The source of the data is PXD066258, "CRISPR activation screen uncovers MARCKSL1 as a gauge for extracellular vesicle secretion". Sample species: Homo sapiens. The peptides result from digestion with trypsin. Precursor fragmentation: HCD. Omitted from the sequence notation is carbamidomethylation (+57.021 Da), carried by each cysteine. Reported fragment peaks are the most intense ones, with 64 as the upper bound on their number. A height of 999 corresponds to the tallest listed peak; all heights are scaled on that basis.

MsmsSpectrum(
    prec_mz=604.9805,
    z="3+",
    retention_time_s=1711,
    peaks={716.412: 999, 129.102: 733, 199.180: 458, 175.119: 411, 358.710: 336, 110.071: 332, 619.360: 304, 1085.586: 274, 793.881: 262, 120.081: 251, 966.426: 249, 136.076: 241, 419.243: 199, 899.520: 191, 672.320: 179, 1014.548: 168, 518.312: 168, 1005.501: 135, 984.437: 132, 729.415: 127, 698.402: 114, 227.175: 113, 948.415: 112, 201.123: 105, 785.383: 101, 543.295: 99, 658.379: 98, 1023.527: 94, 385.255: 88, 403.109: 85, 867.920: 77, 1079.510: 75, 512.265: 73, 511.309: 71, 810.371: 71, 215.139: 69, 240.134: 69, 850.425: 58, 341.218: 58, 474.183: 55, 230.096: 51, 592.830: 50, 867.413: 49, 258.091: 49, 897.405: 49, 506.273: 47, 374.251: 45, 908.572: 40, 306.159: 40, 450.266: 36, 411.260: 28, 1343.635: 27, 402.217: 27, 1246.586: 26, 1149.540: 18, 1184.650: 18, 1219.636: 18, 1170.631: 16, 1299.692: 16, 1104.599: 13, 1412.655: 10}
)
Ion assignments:
110.071  immonium H
120.081  immonium F
175.119  y1
199.180  a2
227.175  b2
374.251  y3
403.109  internal GDDD
450.266  y8 2+
511.309  y4
543.295  y10 2+
592.830  y11 2+
658.379  y5
729.415  y6
793.881  y15 2+
850.425  y16 2+
899.520  y8
1014.548  y9
1085.586  y10
1184.650  y11
Hits:
- LLGDDDVADGLAFHAKR (near certain, 99%)
Elemental formula: C79H125N23O26
Calculated mass: 1811.9166 Da
Precursor error: +1.7 ppm
Matched intensity: 37%
Bond coverage: 11 of 16
Protein: WD repeat-containing protein 62 (WDR62, O43379)
Residues: 840-856